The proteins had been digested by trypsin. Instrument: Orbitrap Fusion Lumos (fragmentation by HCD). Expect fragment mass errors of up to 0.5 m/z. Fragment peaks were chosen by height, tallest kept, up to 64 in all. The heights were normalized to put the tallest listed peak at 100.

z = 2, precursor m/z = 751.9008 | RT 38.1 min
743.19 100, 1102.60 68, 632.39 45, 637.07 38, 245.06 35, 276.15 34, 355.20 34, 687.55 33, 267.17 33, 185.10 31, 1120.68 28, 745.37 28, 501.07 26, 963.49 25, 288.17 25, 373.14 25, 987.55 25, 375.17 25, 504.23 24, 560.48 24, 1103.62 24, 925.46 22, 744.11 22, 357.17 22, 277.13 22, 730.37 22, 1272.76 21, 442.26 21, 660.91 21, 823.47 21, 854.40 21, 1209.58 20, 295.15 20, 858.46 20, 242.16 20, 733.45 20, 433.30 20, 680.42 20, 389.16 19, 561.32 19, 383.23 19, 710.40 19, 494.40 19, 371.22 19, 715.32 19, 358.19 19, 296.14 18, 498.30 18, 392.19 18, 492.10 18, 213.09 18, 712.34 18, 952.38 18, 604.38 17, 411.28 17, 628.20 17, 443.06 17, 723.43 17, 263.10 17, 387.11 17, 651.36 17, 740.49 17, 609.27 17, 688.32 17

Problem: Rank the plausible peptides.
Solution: ETGIDELIKEVEK [high, 99%]

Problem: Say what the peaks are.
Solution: {"b2-H2O": 213.09, "y2": 276.15, "b3": 288.17, "y3-H2O": 357.17, "a4 or y6^2": 373.14, "y3": 375.17, "b4-H2O": 383.23, "y8^2": 494.40, "b5-H2O": 498.30, "y4": 504.23, "y5": 632.39, "y11^2": 637.07, "y12^2": 687.55, "a7": 730.37, "precursor-H2O^2": 743.19, "y6": 745.37, "y7": 858.46, "y8": 987.55, "y9": 1102.60, "y9 M+1": 1103.62, "b11-H2O": 1209.58, "y11": 1272.76}